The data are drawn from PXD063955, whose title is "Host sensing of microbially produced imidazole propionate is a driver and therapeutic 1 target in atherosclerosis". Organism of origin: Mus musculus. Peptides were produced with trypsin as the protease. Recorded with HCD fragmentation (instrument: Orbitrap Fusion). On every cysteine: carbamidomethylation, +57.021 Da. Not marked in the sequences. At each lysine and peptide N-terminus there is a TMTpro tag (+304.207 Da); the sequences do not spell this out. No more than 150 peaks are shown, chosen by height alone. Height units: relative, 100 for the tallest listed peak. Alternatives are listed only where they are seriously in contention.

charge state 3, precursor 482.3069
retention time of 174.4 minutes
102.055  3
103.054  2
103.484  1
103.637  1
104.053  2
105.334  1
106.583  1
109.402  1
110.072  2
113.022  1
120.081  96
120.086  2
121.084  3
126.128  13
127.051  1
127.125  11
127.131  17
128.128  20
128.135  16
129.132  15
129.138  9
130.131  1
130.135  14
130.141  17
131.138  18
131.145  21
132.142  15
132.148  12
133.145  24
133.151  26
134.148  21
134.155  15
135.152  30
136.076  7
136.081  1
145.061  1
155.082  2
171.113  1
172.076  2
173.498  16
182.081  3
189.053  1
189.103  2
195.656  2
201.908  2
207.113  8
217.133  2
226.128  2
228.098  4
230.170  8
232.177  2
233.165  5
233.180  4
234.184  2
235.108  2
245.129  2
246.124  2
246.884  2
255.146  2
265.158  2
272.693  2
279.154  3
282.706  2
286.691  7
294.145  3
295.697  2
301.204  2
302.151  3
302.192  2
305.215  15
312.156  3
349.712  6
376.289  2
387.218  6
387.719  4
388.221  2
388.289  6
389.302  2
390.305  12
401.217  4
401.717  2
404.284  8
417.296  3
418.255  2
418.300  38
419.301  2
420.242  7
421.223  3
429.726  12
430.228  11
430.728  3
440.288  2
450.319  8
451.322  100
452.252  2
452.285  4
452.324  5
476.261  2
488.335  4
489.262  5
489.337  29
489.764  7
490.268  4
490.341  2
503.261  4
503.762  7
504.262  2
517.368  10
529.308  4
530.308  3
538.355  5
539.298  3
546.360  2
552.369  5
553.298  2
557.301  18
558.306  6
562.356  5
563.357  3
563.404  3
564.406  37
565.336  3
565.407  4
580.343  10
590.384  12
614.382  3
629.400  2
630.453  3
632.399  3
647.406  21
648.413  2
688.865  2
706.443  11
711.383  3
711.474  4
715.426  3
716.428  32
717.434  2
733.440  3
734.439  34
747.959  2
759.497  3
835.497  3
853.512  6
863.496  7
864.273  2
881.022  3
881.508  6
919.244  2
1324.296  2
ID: IATGSFLK
Probability correct: 99%
Elemental formula: C55[13C]14H115N11[15N]4O17
Precursor error: +2.9 ppm
Intensity explained: 69%
Bond coverage: 7 of 7
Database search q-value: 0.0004
Protein's organism: Mus musculus
Stretches of unproven order: none
Fragment matches:
451.322	y1
564.406	y2
282.706	y2^2
711.474	y3
418.300	b1
489.337	b2
590.384	b3
647.406	b4
734.439	b5
881.508	b6
629.400	b4-18
716.428	b5-18
863.496	b6-18
390.305	a1
706.443	a5
853.512	a6
127.051	internal-GS-18
145.061	internal-GS
207.113	internal-SF-28
235.108	internal-SF
120.081	imm. F
305.215	whole tag
126.128	reporter
127.125	reporter
127.131	reporter
128.128	reporter
128.135	reporter
129.132	reporter
129.138	reporter
130.131	reporter
130.135	reporter
130.141	reporter
131.138	reporter
131.145	reporter
132.142	reporter
132.148	reporter
133.145	reporter
133.151	reporter
134.148	reporter
134.155	reporter
135.152	reporter
121.084	imm. F M+1
419.301	b1 M+1
452.324	y1 M+1
490.341	b2 M+1
565.407	y2 M+1
648.413	b4 M+1
717.434	b5-18 M+1